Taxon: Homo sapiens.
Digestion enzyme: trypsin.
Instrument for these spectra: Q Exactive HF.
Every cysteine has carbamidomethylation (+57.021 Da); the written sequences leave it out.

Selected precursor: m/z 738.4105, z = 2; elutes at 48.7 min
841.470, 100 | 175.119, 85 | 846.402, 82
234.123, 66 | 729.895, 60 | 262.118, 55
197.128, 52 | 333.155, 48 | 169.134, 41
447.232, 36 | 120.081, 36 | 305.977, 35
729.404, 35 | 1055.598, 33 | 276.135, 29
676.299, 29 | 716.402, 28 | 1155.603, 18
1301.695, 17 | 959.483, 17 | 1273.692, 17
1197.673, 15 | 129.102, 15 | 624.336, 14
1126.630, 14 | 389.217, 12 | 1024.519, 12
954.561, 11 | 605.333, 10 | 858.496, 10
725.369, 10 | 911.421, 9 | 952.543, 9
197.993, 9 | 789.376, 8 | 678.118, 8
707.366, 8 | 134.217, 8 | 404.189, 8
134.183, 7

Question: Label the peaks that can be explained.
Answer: 841.47 (y7-NH3), 175.12 (y1), 234.12 (a2), 729.90 (p-NH3 2+), 262.12 (b2), 333.16 (b3), 120.08 (immonium F), 729.40 (p-H2O 2+), 1055.60 (y9-NH3), 1301.70 (b12), 1197.67 (y11-NH3), 1126.63 (y10-NH3), 954.56 (y8-NH3), 605.33 (y5), 858.50 (y7), 404.19 (b4)

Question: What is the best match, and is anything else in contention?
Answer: NFAATIPRPFSVR (prob. 99%)

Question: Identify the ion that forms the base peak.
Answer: m/z 841.470 = y7-NH3; the last 7 residues (PRPFSVR), charge 1+ after loss of ammonia.